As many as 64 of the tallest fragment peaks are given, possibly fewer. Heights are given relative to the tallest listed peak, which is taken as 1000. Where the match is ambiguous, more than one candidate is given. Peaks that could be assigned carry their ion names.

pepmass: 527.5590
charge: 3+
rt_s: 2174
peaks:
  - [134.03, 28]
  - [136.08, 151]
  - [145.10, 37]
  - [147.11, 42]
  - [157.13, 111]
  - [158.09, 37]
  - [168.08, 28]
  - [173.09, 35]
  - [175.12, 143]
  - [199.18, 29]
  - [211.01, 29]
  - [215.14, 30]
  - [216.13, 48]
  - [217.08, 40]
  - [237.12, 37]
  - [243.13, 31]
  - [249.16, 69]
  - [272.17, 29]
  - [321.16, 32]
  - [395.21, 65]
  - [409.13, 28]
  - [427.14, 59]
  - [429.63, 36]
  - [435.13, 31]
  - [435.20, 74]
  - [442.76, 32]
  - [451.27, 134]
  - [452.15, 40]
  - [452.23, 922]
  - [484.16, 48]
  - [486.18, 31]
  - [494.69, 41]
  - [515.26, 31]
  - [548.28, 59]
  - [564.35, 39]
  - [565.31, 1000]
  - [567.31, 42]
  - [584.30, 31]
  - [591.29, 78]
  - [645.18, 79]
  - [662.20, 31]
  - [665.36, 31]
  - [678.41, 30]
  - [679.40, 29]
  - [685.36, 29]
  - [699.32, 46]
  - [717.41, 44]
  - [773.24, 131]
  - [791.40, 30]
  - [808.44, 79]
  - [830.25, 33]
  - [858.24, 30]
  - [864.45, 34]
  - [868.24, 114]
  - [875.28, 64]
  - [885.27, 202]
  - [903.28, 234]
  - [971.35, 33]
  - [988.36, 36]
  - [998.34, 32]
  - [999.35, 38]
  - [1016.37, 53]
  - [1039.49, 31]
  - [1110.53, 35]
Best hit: no peptide assigned
Observed mass: 1579.655 Da

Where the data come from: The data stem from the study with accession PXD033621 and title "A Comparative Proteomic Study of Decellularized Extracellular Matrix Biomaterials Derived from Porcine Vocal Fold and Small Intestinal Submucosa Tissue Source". organism=Sus scrofa. Recorded for this sample: material: vocal fold; treatment: decellularized. Peptides were generated by digestion with trypsin. Instrument | Orbitrap Fusion.